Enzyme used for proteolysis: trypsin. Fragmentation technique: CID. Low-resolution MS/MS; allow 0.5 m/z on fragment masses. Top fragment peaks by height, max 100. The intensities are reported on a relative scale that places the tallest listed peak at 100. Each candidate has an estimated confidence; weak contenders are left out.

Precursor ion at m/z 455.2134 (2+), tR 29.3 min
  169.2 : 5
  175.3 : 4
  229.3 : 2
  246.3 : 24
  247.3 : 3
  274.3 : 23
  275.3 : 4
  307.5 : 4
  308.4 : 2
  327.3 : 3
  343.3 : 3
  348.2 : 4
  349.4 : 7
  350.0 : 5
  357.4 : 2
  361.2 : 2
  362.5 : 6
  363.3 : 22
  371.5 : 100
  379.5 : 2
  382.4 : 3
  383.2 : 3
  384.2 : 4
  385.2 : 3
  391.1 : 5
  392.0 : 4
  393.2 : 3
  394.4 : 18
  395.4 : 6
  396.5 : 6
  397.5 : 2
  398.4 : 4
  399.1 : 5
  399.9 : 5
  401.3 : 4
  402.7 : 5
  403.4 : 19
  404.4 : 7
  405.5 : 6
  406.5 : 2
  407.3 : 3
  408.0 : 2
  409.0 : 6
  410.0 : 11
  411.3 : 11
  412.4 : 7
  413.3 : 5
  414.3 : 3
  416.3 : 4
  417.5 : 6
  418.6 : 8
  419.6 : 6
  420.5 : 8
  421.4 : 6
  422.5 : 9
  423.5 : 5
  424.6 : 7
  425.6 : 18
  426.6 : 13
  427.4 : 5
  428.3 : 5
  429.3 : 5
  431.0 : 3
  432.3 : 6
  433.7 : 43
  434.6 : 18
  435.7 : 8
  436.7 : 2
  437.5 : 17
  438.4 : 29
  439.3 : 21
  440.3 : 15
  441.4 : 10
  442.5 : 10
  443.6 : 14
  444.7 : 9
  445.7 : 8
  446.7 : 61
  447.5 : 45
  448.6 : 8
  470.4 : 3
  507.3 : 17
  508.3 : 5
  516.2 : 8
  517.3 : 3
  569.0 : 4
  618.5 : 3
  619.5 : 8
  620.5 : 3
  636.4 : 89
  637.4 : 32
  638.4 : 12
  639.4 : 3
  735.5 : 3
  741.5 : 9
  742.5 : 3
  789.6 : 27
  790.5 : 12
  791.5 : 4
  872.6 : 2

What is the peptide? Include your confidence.
C[Propionamide]VEISC[Carbamidomethyl]K (0.90)

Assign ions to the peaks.
394.4 is y3 | 507.3 is y4 | 636.4 is y5 | 274.3 is b2 | 403.4 is b3 | 246.3 is a2 | 446.7 is p-H2O^2 | 395.4 is y3+i | 404.4 is b3+i | 508.3 is y4+i | 637.4 is y5+i

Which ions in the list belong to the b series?
b2 and b3.

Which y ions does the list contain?
y3, y4 and y5.